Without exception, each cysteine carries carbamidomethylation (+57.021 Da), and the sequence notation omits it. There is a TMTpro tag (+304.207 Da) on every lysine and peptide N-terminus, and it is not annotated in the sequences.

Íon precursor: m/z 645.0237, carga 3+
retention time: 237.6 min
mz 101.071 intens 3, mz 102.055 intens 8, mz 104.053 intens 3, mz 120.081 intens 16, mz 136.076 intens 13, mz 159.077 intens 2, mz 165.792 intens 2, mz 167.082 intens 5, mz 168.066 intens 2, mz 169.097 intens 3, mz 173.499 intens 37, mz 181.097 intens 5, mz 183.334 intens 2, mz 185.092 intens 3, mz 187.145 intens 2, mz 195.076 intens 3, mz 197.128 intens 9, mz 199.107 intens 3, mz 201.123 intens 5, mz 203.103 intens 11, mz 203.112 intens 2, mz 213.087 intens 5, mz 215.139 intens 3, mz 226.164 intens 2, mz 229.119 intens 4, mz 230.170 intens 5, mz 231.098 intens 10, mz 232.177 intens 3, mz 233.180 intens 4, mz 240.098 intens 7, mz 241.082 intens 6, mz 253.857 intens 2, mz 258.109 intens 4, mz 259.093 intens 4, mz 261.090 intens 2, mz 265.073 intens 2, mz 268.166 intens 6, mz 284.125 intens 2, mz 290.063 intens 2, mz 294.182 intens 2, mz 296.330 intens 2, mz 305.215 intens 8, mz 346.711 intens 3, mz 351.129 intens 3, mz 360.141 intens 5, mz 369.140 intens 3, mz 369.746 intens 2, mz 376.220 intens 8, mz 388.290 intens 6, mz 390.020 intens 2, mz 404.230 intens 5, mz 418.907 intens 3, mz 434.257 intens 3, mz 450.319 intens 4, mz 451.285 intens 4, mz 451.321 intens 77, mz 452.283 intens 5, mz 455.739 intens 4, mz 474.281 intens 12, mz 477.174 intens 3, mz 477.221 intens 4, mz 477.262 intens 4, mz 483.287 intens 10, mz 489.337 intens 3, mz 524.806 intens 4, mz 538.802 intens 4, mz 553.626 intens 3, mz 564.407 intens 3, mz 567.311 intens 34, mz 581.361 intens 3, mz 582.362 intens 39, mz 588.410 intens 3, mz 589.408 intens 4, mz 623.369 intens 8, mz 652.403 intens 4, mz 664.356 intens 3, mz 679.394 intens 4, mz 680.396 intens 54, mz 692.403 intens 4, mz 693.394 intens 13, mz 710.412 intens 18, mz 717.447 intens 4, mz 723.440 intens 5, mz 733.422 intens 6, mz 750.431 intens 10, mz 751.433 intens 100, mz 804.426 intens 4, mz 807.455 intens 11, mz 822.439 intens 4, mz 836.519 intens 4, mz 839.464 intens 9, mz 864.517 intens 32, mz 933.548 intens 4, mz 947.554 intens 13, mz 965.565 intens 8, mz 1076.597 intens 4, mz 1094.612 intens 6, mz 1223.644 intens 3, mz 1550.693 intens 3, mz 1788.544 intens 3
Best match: FDLALTEEQMK
How sure: 99%
Modified residues: only the fixed ones
Chemical formula: C74[13C]14H143N15[15N]4O26S
Theoretical neutral mass: 1932.0523 Da
Precursor mass error: -1.6 ppm
Bonds covered: 10 of 10
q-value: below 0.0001
Order not fixed by the main ion series: none
Peak labels: 451.321 (y1) | 226.164 (y1^2+) | 582.362 (y2) | 839.464 (y4) | 452.283 (b1) | 567.311 (b2) | 680.396 (b3) | 751.433 (b4) | 864.517 (b5) | 965.565 (b6) | 1094.612 (b7) | 1223.644 (b8) | 693.394 (y3-17) | 822.439 (y4-17) | 733.422 (b4-18) | 947.554 (b6-18) | 1076.597 (b7-18) | 652.403 (a3) | 723.440 (a4) | 836.519 (a5) | 187.145 (int(LT-28)) | 197.128 (int(LT-18)) | 201.123 (int(DL-28)) | 203.103 (int(TE-28)) | 213.087 (int(TE-18)) | 215.139 (int(LT)) | 229.119 (int(DL)) | 231.098 (int(TE)) | 240.098 (int(EQ-18)) | 241.082 (int(EE-18)) | 258.109 (int(EQ)) | 259.093 (int(EE)) | 360.141 (int(TEE)) | 101.071 (immonium Q) | 102.055 (immonium E) | 104.053 (immonium M) | 120.081 (immonium F) | 305.215 (whole tag)

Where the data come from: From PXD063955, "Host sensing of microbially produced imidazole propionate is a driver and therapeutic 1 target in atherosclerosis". The sample was prepared from Mus musculus. Cleaved with trypsin. Instrument: Orbitrap Fusion; fragmentation: HCD.